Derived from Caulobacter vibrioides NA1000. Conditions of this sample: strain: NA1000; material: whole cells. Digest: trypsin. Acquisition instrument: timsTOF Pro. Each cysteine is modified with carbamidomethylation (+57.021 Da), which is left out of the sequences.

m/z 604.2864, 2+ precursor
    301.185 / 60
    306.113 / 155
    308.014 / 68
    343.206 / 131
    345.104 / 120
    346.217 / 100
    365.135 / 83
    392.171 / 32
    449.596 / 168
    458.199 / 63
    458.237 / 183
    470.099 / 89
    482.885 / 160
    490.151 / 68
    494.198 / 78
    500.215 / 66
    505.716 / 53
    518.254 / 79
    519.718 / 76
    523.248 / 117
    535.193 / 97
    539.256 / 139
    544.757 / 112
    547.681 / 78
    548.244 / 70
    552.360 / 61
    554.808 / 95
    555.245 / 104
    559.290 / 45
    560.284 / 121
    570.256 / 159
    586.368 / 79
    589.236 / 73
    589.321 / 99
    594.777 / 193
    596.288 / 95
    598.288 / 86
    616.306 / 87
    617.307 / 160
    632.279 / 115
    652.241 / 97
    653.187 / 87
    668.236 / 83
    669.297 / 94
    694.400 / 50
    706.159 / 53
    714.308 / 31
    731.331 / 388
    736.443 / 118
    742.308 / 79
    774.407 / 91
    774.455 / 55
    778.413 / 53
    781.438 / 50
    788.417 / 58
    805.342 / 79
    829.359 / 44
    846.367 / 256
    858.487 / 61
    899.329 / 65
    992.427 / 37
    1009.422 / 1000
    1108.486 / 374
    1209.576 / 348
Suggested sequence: VVYDDGTDPAR
Probability correct: 99%
Formula: C51H78N14O20
Monoisotopic mass: 1206.5517 Da
Protein: Beta-glucosidase (CCNA_01019, A0A0H3C8F1)
Protein positions: 466-476
Species: Caulobacter vibrioides
Neutral mass: 1206.558 Da
Order not shown by the fragments: P9-R11
Peak annotations: 343.21 = y3, 458.24 = y4, 559.29 = y5, 598.29 = y6-H2O, 616.31 = y6, 714.31 = y7-NH3, 731.33 = y7, 846.37 = y8, 1009.42 = y9, 1108.49 = y10